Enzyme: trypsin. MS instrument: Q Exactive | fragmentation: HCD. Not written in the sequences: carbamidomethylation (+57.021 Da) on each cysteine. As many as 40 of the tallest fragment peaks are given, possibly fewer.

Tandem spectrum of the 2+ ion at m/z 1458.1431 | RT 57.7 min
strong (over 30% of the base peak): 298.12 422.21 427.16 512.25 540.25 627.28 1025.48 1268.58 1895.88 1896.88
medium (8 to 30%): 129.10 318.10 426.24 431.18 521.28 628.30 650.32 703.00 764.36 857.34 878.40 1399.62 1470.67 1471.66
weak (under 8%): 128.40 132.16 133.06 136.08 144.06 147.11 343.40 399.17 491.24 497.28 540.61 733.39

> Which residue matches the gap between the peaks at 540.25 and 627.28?
The separation is 87.03, consistent with serine (S) at residue mass 87.03.

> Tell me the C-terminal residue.
Residue: lysine (K).

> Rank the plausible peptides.
#1 [-17.0265]-QWEISDDYPSLQAMGWFNNEVGSMK (confidence 0.99)

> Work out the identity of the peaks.
147.11 [y1], 422.21 [y4], 521.28 [y5], 650.32 [y6], 764.36 [y7], 878.40 [y8], 1025.48 [y9], 1268.58 [y11], 1399.62 [y12], 1470.67 [y13], 1895.88 [y17], 298.12 [b2], 427.16 [b3], 540.25 [b4], 627.28 [b5], 857.34 [b7], 129.10 [y1-18], 399.17 [a3], 512.25 [a4], 318.10 [internal SDD], 426.24 [internal PSLQ], 431.18 [internal ISDD], 497.28 [internal PSLQA], 136.08 [imm Y], 1471.66 [y13 isotope], 1896.88 [y17 isotope]

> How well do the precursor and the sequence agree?
The computed m/z is 1458.1362; the error is therefore +4.7 ppm.

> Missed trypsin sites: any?
No.

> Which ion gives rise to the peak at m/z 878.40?
That peak, m/z 878.40, is y8: the last 8 residues (NNEVGSMK), charge 1+.